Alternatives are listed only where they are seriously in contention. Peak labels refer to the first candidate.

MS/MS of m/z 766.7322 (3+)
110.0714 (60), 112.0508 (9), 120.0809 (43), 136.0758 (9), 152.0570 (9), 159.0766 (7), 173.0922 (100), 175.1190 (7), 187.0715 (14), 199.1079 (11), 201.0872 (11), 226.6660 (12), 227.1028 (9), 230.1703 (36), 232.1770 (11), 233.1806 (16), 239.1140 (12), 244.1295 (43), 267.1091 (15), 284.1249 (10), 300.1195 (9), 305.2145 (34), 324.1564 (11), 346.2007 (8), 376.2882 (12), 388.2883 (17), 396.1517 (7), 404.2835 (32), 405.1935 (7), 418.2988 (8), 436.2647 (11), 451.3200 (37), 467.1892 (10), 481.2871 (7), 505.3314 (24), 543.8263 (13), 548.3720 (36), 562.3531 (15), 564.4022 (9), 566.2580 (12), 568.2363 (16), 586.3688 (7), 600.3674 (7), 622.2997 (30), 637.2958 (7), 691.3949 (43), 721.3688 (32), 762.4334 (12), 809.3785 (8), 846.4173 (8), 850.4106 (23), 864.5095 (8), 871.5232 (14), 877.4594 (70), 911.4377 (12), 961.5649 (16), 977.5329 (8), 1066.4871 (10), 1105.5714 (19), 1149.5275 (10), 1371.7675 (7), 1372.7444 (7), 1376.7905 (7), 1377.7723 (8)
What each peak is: 451.32 (y1 +K(tmtpro)) | 564.40 (y2 +L) | 864.51 (y5 +GEN) | 961.56 (y6 +P) | 481.29 (y6^2) | 622.30 (b3 +(tmtpro)-SDD) | 721.37 (b4 +V) | 850.41 (b5 +E) | 1066.49 (b7 +TD) | 1149.53 (b8-18) | 305.21 (cleaved tag)
Peptide call: (tmtpro)-SDDVETDTVAPGENLK(tmtpro)
Match probability: 99%
Other candidates: none
Calculated mass: 2297.1884 Da
Error: -5.9 ppm
Backbone bonds with an ion: 8 of 15
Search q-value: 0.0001
Order not fixed by the main ion series: S1-D3, T6-D7, T8-A10, G12-N14

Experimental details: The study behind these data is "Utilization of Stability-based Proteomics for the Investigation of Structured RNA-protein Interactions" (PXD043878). Species: Homo sapiens. Proteins were subjected to digestion with trypsin. Tandem mass spectra were obtained on Orbitrap Exploris 480 by means of HCD fragmentation.